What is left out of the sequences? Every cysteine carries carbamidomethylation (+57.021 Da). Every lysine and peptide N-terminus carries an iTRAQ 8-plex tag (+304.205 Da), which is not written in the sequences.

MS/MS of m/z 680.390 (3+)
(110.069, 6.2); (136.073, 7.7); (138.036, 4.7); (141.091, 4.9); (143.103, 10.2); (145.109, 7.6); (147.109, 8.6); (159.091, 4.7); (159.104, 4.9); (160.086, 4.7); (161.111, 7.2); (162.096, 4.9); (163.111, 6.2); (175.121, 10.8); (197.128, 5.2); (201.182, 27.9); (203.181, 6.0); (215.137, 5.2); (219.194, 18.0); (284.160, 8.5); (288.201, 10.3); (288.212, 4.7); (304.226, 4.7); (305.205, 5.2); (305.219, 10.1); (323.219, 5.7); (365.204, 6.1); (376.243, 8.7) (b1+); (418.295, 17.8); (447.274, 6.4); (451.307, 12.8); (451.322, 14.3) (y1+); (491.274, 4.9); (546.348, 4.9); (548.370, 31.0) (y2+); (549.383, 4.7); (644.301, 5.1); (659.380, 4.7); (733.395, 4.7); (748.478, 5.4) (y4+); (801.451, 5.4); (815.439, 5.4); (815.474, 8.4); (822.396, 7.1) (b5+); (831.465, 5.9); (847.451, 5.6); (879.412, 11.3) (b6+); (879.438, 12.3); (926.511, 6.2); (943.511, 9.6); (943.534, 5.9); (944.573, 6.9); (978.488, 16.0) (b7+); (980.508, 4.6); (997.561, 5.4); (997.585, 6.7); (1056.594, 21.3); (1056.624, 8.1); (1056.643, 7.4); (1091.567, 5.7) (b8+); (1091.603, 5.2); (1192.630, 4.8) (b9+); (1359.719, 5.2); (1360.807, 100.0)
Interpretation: AAMEDGVLTVTVPK (secure)
Molecular formula: C76[13C]14H155N21[15N]2O27S
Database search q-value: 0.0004
Observed mass: 2038.148 Da
Residues whose order the peaks leave open: A2-D5, T11-V12

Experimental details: Origin (species): Arachis hypogaea. Recorded for this sample: run type: fraction series; material: shell; extract: high-pH reversed-phase peptide fraction; itraq channels: mixed treatment conditions. enzyme=trypsin. The spectra were recorded on TripleTOF 5600.